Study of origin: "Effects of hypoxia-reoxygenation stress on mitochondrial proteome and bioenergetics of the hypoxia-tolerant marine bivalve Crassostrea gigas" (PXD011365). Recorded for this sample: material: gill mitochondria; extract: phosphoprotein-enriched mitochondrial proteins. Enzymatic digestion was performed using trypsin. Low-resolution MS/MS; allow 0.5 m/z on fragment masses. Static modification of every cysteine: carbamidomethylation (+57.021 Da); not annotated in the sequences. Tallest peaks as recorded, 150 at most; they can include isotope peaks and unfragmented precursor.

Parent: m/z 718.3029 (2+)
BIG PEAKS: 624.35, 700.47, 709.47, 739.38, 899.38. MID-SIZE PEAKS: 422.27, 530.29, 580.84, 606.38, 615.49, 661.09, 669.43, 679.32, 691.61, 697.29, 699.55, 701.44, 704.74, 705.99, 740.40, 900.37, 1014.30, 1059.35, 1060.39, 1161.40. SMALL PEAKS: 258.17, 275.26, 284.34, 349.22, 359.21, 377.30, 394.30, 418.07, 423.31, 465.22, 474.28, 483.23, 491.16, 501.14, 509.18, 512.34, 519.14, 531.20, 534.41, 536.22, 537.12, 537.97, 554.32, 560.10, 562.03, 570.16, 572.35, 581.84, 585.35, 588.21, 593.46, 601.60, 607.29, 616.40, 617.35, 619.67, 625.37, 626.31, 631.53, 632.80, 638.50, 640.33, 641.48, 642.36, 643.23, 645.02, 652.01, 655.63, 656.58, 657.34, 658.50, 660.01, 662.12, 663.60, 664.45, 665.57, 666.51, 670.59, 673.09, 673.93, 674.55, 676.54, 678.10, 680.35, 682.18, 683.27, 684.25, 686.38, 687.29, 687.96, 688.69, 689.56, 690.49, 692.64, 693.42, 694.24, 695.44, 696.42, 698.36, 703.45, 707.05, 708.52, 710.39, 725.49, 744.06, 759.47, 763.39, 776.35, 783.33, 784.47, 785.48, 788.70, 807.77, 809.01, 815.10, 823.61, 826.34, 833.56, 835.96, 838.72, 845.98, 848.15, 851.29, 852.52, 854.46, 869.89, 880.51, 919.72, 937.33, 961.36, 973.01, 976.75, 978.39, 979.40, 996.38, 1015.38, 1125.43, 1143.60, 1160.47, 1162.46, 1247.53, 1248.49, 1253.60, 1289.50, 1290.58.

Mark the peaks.
275.26: y3
422.27: y4
585.35: y5
642.36: y6
739.38: y7
899.38: y8
1059.35: y9
530.29: y9 2+
1160.47: y10
580.84: y10 2+
1247.53: y11
624.35: y11 2+
537.12: b5
697.29: b6
851.29: b8
1014.30: b9
1161.40: b10
1289.50: b12
359.21: b4-H2O
519.14: b5-H2O
996.38: b9-H2O
509.18: a5
709.47: precursor-H2O 2+
423.31: y4 isotope
537.97: b5 isotope
698.36: b6 isotope
740.40: y7 isotope
900.37: y8 isotope
1015.38: b9 isotope
1060.39: y9 isotope
1162.46: b10 isotope
1248.49: y11 isotope
1290.58: b12 isotope

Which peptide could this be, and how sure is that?
1. STSTCCPGYFGAK 99%